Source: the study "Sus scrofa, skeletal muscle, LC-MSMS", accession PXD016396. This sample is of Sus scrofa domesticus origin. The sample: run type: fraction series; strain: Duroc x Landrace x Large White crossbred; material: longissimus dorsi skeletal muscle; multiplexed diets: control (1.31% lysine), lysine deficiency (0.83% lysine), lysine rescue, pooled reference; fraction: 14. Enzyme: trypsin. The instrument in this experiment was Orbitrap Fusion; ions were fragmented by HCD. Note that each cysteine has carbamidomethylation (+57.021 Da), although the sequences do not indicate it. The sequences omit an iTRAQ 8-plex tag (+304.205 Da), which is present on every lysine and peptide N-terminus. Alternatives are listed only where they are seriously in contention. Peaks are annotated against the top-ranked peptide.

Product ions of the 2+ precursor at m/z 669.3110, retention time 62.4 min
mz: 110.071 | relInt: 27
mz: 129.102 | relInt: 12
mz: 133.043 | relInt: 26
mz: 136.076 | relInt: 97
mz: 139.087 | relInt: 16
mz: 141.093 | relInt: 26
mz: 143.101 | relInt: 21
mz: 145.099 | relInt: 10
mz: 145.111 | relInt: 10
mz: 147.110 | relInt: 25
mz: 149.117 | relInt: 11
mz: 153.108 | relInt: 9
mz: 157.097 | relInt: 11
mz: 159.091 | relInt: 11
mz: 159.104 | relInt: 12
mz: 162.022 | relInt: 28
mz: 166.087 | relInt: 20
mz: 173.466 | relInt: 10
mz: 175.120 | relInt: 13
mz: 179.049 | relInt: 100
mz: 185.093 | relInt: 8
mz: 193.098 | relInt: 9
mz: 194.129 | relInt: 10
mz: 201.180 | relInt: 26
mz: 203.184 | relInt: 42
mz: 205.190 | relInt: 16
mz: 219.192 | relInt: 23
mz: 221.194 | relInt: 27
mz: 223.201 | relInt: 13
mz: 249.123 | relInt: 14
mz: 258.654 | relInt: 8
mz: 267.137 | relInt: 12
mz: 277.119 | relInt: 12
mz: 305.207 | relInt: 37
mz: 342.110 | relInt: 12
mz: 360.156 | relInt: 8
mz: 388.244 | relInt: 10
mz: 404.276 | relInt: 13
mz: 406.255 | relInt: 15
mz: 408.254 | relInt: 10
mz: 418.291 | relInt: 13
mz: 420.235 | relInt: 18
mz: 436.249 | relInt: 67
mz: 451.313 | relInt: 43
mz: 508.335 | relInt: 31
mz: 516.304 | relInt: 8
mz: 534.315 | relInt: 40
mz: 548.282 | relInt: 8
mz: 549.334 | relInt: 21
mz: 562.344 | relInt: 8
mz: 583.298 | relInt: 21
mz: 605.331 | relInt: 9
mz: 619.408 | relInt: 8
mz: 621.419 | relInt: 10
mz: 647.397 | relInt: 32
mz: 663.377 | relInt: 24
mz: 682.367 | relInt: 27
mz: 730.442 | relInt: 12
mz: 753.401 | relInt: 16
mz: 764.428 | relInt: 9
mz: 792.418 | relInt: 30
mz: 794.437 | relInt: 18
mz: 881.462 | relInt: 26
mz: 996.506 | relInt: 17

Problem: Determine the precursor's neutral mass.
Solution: The neutral mass is 1336.607 Da, from (m/z − 1.00728) × 2.

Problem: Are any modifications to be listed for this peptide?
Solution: The answer is no.

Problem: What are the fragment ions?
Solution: 179.049 [y1], 342.110 [y2], 436.249 [b1], 549.334 [b2], 663.377 [b3], 792.418 [b4], 996.506 [b6], 408.254 [a1], 764.428 [a4], 133.043 [immonium C(cam)], 136.076 [immonium Y]

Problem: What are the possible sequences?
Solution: MINEFGYC
Posterior probability: 0.99